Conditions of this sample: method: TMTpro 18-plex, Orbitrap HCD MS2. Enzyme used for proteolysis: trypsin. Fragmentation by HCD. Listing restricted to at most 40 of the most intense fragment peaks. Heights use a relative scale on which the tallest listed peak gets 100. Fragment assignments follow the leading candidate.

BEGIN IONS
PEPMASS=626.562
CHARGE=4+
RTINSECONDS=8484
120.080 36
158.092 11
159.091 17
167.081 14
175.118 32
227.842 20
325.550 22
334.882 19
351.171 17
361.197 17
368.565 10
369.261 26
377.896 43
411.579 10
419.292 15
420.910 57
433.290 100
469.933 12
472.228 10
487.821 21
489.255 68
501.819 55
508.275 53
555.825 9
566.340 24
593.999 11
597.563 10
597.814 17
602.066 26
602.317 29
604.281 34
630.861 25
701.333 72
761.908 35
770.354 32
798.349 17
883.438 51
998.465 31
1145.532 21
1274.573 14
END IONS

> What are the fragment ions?
120.080 (F immonium), 158.092 (y1-NH3), 159.091 (W immonium), 175.118 (y1), 334.882 (b3(3+)), 351.171 (y5(2+)), 361.197 (y2), 369.261 (b1(2+)), 377.896 (b4(3+)), 420.910 (b5(3+)), 433.290 (b2(2+)), 469.933 (b6(3+)), 472.228 (y3-NH3), 489.255 (y3), 501.819 (b3(2+)), 508.275 (b7(3+)), 566.340 (b4(2+)), 602.066 (prec-H3PO4(4+)), 602.317 (prec-H3PO4(4+) isotope), 604.281 (y4), 630.861 (b5(2+)), 701.333 (y5), 761.908 (b7(2+)), 770.354 (y6-H3PO4), 883.438 (y7-H3PO4), 998.465 (y8-H3PO4), 1145.532 (y9-H3PO4), 1274.573 (y10-H3PO4)

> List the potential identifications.
[+304.2071]-K[+304.2071]QHEEFDLS[+79.9663]PDQWR
Probability: 0.99
Next best: n/a

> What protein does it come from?
Telomerase-binding protein EST1A (SMG6, Q86US8), residues 823 to 836.

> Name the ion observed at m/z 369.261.
m/z 369.261 is assigned as b1(2+), that is, the first residue (K), charge 2+.

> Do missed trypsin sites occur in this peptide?
Total missed: 1 (after K1).